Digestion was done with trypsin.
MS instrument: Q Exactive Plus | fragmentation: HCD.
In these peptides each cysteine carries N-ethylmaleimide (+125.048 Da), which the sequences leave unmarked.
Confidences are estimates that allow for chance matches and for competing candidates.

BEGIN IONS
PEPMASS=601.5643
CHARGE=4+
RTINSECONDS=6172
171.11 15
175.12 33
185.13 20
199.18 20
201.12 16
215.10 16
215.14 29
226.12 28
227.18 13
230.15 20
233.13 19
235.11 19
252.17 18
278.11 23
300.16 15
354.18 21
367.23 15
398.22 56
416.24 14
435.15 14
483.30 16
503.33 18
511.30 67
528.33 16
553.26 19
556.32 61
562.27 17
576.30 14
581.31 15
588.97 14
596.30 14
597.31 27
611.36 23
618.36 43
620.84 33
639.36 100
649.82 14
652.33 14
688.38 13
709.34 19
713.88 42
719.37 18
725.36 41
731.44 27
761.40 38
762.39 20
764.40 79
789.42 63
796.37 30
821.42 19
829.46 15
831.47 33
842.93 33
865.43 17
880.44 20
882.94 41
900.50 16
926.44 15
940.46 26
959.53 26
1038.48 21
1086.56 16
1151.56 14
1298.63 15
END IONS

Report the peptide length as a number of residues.
20 residues long.

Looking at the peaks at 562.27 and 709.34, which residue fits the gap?
Gap 147.07: phenylalanine (F), residue mass 147.07.

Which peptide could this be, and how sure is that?
RSPGLQPQQLFLNQSFSYHR - confident, 99%

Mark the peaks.
b6 at 639.36; b5 at 511.30; b4 at 398.22; y14++ at 882.94; y1 at 175.12; y6 at 796.37; parent-NH3++++ at 597.31; a6 at 611.36; y8 at 1038.48; int. QPQ at 354.18; y5 at 709.34; y4 at 562.27; a5 at 483.30; y10 at 1298.63; y9 at 1151.56; y10++ at 649.82; y14+++ at 588.97

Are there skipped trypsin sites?
Cleavage did not occur after R1; the total is 1.

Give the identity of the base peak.
For m/z 639.36, the assignment is b6: the first 6 residues (RSPGLQ), charge 1+.

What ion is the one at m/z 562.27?
m/z 562.27 is due to y4, that is, the last 4 residues (SYHR), charge 1+.